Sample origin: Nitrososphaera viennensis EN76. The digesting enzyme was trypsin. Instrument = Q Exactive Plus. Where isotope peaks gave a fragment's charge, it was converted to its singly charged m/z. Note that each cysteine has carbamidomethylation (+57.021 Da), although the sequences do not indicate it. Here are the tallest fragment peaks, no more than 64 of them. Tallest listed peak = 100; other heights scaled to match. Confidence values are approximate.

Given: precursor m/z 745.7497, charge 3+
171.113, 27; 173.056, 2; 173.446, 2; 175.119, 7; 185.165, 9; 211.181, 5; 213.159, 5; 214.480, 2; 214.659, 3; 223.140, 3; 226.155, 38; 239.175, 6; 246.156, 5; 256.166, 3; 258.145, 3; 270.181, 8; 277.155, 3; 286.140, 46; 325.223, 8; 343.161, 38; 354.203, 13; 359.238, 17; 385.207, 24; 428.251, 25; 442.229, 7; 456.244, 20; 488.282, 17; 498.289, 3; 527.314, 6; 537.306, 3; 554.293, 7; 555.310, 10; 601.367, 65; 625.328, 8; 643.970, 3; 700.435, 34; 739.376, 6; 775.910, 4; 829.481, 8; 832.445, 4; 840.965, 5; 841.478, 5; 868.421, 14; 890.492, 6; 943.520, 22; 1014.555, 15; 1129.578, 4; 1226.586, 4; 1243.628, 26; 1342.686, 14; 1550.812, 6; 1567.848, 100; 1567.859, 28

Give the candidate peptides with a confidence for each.
GIDGLVIPKVNDANEVIEIAR - confident

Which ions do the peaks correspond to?
y14+: 1567.848
y5+: 601.367
b3+: 286.140
internal PK: 226.155
b4+: 343.161
y6+: 700.435
b2+: 171.113
y11+: 1243.628
a5+: 428.251
internal DGLV: 385.207
y8+: 943.520
b5+: 456.244
y4+: 488.282
y3+: 359.238
y9+: 1014.555
y12+: 1342.686
b6+: 555.310
internal LV-CO: 185.165
internal GLV: 270.181
y7+: 829.481
internal PKVNDA: 625.328
internal PKV: 325.223
y1+: 175.119
internal PKVND: 554.293
y14-NH3+: 1550.812
y16++: 890.492
y15++: 840.965
y2+: 246.156
internal LV: 213.159
y15-NH3++: 832.445
y10+: 1129.578
y14-NH3++: 775.910
b6-H2O+: 537.306
a3+: 258.145
internal DG: 173.056

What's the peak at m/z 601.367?
It is y5+ at m/z 601.367: the last 5 residues (IEIAR), charge 1+.

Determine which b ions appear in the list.
b2, b3, b4, b5 and b6.

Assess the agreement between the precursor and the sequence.
Since the calculated m/z is 745.7496, the error works out to +0.1 ppm.